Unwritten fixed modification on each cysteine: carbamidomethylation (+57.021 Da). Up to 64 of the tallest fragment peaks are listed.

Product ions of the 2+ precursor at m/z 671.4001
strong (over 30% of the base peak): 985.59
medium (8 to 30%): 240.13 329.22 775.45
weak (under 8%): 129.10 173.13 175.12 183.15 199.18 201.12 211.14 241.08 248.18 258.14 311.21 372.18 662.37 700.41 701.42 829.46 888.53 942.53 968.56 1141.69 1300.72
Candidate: VTGVPLLCLLTR
Confidence: high, 99%
Modified residues: only the fixed ones
Molecular formula: C60H108N16O16S
Error: +0.5 ppm
Bonds covered: 7 of 11
Observed mass: 1340.786 Da
Order taken from the database: V1-T2, C8-T11
Annotation: a2 = 173.13, y1 = 175.12, int. PL-CO = 183.15, b2 = 201.12, int. PL = 211.14, b3-H2O = 240.13, b3 = 258.14, y5 = 662.37, y6 = 775.45, y7 = 888.53, y8-NH3 = 968.56, y8 = 985.59

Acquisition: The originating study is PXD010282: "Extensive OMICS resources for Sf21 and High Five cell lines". Species listed for the study: Spodoptera frugiperda and Trichoplusia ni. Recorded for this sample: strain: High Five; material: cells; extract: tryptic peptides, high pH reversed-phase prefractionated; method: MaxQuant Andromeda peak list, HCD FTMS. For digestion, trypsin was used. The peak lists were processed by MaxQuant, which moves fragments of known charge to their 1+ m/z.